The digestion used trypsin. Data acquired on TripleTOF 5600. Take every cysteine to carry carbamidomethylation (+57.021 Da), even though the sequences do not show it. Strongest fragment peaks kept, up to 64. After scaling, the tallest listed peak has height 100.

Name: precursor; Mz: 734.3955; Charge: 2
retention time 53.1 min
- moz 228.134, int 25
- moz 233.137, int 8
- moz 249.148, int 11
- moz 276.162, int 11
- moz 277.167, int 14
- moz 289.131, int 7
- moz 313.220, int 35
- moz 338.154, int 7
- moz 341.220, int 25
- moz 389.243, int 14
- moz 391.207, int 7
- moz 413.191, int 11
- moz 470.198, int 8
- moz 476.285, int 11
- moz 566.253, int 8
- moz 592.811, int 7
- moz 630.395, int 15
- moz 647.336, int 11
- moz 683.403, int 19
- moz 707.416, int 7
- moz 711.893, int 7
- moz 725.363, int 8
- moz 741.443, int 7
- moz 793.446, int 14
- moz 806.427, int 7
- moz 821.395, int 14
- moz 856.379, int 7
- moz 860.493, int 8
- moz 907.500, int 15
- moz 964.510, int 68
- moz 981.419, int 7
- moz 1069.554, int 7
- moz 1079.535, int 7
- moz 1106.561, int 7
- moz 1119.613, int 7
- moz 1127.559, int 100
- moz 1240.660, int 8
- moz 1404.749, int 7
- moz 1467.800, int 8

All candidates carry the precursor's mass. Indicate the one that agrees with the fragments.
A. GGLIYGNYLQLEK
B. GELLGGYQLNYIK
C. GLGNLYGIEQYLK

A = GGLIYGNYLQLEK. Totals of matched b and y ions: 9 for A, 0 for B and 3 for C.

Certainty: high, 99%
Fragment matches:
m/z 228.134: b3
m/z 341.220: b4
m/z 389.243: y3
m/z 793.446: y6
m/z 821.395: b8-NH3
m/z 907.500: y7
m/z 964.510: y8
m/z 1079.535: b10
m/z 1127.559: y9
m/z 1240.660: y10